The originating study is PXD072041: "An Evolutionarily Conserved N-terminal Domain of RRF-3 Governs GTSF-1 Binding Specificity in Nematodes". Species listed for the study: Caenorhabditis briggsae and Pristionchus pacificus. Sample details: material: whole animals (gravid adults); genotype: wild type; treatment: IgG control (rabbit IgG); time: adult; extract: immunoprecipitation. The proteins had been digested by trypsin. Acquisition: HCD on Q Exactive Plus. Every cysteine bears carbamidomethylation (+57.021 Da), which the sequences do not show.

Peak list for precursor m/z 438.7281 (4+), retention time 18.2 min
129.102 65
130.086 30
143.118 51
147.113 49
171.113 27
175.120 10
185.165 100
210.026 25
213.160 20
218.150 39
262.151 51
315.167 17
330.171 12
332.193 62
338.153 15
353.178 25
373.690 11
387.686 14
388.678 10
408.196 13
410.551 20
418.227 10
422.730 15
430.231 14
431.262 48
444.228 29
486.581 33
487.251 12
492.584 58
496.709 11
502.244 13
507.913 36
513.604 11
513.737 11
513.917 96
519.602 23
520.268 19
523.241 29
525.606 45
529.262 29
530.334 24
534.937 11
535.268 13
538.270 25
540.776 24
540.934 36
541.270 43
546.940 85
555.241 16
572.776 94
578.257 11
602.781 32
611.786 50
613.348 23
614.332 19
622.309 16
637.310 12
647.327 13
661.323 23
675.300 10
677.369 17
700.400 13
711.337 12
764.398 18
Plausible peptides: {"IVHREDHTSM(+15.99)VVNAK": "99%"}
Mods: oxidation on M10; Elemental formula: C73H122N24O24S; Error: +2.8 ppm; Protein: Cle-1 (WBGene00096046, A0A2A6CIR4); Residues: 713-727; Species: Pristionchus pacificus; Residues the ladder does not order: H3-H7
Interpreted peaks:
a2 185.17
y13+++ 513.92
y14+++ 546.94
y1-H2O 129.10
y3 332.19
b10++ 611.79
y1 147.11
y4 431.26
y2 218.15
b10-H2O++ 602.78
y1-NH3 130.09
b7++ 444.23
b9-H2O++ 529.26
b9++ 538.27
y5 530.33
b11++ 661.32
b2 213.16
y7 764.40
y6 677.37
y3-NH3 315.17
p-CH4SO++++ 422.73
b10+++ 408.20
y7-CH4SO 700.40
b8+++ 330.17